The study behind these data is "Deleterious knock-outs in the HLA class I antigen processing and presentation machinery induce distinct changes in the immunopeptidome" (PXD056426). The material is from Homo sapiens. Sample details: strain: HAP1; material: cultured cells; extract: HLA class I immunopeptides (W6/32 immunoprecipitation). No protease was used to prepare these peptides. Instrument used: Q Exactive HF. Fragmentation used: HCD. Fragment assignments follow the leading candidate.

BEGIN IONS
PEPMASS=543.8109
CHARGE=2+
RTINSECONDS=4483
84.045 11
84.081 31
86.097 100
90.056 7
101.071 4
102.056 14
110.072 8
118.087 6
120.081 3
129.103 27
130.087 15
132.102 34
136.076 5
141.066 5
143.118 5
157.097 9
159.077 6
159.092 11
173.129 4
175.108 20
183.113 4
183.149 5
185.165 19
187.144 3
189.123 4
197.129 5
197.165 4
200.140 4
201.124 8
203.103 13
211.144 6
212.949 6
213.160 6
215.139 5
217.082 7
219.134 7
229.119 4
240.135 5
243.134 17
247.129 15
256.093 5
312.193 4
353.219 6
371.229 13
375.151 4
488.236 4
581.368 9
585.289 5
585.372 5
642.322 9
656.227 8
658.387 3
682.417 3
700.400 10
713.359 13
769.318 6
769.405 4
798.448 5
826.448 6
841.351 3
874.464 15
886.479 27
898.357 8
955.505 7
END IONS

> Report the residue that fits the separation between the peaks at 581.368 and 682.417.
Taking the difference yields 101.049, in agreement with threonine (T), residue mass 101.048.

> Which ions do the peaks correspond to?
E-H2O immonium at 84.045; K-NH3 immonium at 84.081; L/I immonium at 86.097; E immonium at 102.056; y1 at 132.102; y2-H2O at 229.119; b2-H2O at 240.135; y2 at 247.129; internal PIT at 312.193; b3-H2O at 353.219; b3 at 371.229; internal TGTD at 375.151; y5-H2O at 488.236; b5 at 581.368; internal PITGTD at 585.289; b6 at 682.417; b9 at 955.505

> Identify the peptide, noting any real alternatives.
KELPITGTDL 99%

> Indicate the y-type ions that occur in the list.
y1 and y2.

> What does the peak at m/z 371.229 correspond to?
The peak at m/z 371.229 is b3: the first 3 residues (KEL), charge 1+.

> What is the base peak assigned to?
m/z: 86.097 | Ion: L/I immonium | Description: the immonium ion of leucine or isoleucine